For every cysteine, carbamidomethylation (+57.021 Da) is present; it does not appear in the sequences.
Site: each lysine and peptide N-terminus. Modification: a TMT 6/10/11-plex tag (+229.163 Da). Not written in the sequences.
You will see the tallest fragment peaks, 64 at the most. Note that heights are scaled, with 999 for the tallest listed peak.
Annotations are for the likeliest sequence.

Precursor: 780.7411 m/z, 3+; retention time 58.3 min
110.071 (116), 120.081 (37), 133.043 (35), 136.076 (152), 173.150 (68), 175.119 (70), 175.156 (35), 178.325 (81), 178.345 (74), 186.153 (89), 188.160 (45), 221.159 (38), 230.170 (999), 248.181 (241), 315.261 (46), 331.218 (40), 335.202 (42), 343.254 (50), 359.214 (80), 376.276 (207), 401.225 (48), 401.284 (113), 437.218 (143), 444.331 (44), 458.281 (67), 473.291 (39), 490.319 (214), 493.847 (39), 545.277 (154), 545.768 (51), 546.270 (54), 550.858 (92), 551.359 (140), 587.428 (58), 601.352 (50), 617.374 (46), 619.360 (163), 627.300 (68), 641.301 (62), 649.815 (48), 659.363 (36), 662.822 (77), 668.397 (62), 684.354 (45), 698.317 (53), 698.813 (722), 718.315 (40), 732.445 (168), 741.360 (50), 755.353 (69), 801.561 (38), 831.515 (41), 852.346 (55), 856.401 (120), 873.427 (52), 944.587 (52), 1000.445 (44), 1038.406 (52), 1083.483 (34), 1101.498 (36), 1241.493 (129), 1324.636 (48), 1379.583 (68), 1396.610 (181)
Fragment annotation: 376.276 is y1, 490.319 is y2, 619.360 is y3, 732.445 is y4, 831.515 is y5, 359.214 is b1, 545.277 is b3, 873.427 is b6, 437.218 is b6^2, 641.301 is b10^2, 1396.610 is b11, 698.813 is b11^2, 755.353 is b12^2, 473.291 is y2-NH3, 601.352 is y3-H2O, 684.354 is b4-NH3, 856.401 is b6-NH3, 1000.445 is b8-NH3, 1101.498 is b9-NH3, 1379.583 is b11-NH3, 331.218 is a1, 136.076 is Y immonium, 230.170 is cleaved tag
Top hit: EADRGDSGTYDLVLENK
Probability: 0.99
Mods: only the fixed ones; Molecular formula: C94[13C]8H164N24[15N]2O36; Calculated mass: 2339.2011 Da; Error: +0.2 ppm; Explained intensity: 59%

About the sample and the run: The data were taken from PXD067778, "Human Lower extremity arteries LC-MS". The sample derives from Homo sapiens. The protein sample was treated with trypsin for digestion. For these measurements the instrument was TripleTOF 5600 and fragmentation was done by HCD.